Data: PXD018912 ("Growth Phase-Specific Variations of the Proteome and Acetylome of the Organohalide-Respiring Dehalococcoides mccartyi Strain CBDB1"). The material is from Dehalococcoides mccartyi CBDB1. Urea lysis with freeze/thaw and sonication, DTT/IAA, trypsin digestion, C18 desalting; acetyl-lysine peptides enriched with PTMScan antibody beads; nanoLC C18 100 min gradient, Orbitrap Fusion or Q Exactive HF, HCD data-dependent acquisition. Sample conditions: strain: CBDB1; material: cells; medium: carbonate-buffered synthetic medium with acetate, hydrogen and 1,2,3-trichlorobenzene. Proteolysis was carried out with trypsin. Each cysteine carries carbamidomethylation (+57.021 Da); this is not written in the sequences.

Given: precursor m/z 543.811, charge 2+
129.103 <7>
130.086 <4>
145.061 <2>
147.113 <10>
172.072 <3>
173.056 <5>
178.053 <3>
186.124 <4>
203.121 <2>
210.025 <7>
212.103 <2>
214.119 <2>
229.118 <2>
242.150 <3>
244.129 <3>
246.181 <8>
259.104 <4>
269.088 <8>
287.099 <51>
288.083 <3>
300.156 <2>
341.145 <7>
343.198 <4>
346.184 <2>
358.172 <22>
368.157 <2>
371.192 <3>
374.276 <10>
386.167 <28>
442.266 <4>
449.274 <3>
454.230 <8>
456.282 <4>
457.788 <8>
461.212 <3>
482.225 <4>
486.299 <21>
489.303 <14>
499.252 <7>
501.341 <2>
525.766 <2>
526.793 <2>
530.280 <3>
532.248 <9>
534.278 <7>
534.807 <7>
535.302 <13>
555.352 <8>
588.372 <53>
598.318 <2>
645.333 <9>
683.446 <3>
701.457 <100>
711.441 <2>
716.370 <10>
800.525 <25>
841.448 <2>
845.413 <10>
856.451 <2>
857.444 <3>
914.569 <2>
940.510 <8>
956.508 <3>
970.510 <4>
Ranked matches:
1. DGNVIVDKVK 0.99
Matched intensity: 78%; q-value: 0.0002; Taxon: Dehalococcoides mccartyi; Precursor neutral mass: 1085.607 Da; Order taken from the database: none
Assignments: 701.457 is y6, 588.372 is y5, 287.099 is b3, 386.167 is b4, 800.525 is y7, 358.172 is a4, 486.299 is y9(2+), 489.303 is y4, 535.302 is prec-17(2+), 374.276 is y3, 147.113 is y1, 940.510 is b9, 246.181 is y2, 269.088 is b3-18, 457.788 is y8(2+), 499.252 is b5, 129.103 is y1-18, 534.807 is prec-18(2+), 173.056 is b2, 186.124 is internal-NV-28, 130.086 is y1-17, 456.282 is internal-IVDK, 259.104 is a3, 442.266 is internal-VDKV, 343.198 is internal-VDK, 482.225 is b5-17, 244.129 is internal-DK, 683.446 is y6-18, 172.072 is internal-GN, 449.274 is y8-17(2+), 214.119 is internal-NV, 145.061 is a2, 368.157 is b4-18, 841.448 is b8, 914.569 is y8, 598.318 is b6